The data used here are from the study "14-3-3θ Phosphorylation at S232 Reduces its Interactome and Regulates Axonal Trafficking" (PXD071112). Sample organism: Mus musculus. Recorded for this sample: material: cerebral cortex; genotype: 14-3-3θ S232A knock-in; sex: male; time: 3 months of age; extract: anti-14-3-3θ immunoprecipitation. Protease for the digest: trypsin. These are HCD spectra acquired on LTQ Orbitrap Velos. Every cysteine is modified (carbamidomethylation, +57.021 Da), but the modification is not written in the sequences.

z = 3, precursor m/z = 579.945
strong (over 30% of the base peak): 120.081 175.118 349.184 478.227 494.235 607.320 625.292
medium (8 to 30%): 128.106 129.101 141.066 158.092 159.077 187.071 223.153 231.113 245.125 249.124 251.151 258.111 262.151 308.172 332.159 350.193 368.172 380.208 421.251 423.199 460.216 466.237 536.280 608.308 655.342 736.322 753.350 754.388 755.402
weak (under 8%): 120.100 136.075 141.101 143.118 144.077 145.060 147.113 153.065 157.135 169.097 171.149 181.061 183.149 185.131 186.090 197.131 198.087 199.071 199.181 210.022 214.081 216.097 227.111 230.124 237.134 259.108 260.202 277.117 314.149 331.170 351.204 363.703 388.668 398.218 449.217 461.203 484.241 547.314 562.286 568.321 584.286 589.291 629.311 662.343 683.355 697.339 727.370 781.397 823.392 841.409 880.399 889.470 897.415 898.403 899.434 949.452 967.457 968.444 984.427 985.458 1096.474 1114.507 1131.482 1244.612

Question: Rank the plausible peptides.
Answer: ADAVHLFSGSQFESSR
Certainty: 99%

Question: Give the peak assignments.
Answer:
Imm-F 120.081
internal SG 145.060
y1-NH3 158.092
a2 159.077
y1 175.118
b2 187.071
internal SQ-H2O 198.087
internal SQ 216.097
internal HL-CO 223.153
internal VH 237.134
y2-NH3 245.125
internal FE-CO 249.124
internal HL 251.151
b3 258.111
internal FE-H2O 259.108
y2 262.151
internal FE 277.117
internal AVH 308.172
y3-H2O 331.170
y3-NH3 332.159
y3 349.184
y3 13C 350.193
y6-H2O++ 368.172
internal HLF 398.218
internal AVHL 421.251
internal DAVH 423.199
y4-H2O 460.216
y4-NH3 461.203
a5 466.237
y4 478.227
b10-H2O++ 484.241
b5 494.235
b6 607.320
y5 625.292
y6-NH3 736.322
y6 753.350
b7 754.388
b7 13C 755.402
b8-H2O 823.392
b8 841.409
y8 897.415
b10-H2O 967.457
b10-H2O 13C 968.444
y9 984.427
b10 985.458
y11 1244.612

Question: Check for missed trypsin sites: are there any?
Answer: No.

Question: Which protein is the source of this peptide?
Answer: Disintegrin and metalloproteinase domain-containing protein 22 (Adam22, Q9R1V6), residues 322 to 337.

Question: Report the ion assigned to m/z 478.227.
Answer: At m/z 478.227 the ion is y4, which denotes the last 4 residues (ESSR), charge 1+.